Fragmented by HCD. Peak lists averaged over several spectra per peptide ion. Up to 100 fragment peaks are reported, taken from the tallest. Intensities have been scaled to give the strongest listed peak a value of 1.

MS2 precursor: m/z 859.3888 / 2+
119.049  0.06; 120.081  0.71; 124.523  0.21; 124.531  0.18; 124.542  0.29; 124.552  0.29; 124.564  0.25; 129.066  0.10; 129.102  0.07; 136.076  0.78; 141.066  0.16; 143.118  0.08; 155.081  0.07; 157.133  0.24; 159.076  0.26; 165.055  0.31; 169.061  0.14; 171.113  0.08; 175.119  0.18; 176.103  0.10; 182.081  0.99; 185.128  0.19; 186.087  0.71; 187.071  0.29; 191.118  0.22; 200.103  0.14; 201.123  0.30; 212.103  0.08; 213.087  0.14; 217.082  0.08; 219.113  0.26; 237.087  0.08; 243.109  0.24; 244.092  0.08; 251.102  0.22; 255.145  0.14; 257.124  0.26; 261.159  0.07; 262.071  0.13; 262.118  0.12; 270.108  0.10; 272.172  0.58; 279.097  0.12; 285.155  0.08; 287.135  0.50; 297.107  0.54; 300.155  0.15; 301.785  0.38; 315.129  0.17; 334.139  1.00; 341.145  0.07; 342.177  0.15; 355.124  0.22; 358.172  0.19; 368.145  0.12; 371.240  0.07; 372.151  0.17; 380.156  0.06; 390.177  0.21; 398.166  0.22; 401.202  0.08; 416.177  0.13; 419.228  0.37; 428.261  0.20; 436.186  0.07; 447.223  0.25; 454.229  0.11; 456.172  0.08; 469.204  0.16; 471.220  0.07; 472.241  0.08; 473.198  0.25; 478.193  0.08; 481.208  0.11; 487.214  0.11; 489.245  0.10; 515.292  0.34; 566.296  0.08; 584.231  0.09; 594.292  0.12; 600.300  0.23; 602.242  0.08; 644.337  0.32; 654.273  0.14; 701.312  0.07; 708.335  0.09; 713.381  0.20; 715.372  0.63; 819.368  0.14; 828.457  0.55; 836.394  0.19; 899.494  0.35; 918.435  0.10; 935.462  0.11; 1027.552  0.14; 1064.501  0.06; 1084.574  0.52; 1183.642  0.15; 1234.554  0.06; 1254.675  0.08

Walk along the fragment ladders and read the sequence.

Since the precursor at m/z 859.3888 has charge 2+, its neutral mass is 1716.763 Da.

Reading from the C-terminal end, the y series starts at water plus a proton (19.018):
y1 182.081: +163.063 = Y
y2 297.107: +115.026 = D
y3 368.145: +71.038 = A
y 654.273: +286.128 = a gap, left open
MH+ minus the last y ion: 1063.50 = a gap, left open

b series from the N-terminal end, starting value H+ (1.007):
b2 219.113: +218.106 = a gap that may be A + F (this step gives no order)
b3 334.139: +115.026 = D
b4 447.223: +113.084 = L/I
b5 594.292: +147.069 = F
b6 708.335: +114.043 = N
b7 836.394: +128.059 = Q
b8 935.462: +99.068 = V
b9 1064.501: +129.039 = E

From these steps alone: <gap 218.106>DLFNQVE<gap 286.128>ADY. I and L are not distinguished.

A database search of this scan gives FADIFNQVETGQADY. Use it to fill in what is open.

FA weighs 218.106, for the gap of 218.106.
TGQ weighs 286.128, for the gap of 286.128.
The whole peptide comes to 1716.763 Da, against 1716.763 measured.

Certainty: very high
Fragment annotation: 334.139: b3; 182.081: y1; 136.076: Y immonium; 120.081: F immonium; 297.107: y2; 287.135: int(TGQ); 419.228: a4; 219.113: b2; 257.124: int(GQA); 447.223: b4; 191.118: a2; 390.177: int(FNQ); 836.394: b7; 358.172: int(TGQA); 315.129: int(QAD); 372.151: int(GQAD); 342.177: int(NQV); 300.155: int(ADI); 819.368: b7-NH3; 654.273: y6; 416.177: int(ETGQ); 594.292: b5; 279.097: y2-H2O; 368.145: y3; 935.462: b8; 918.435: b8-NH3; 489.245: int(FNQV); 708.335: b6; 566.296: a5; 478.193: y4-H2O; 471.220: int(NQVE); 1064.501: b9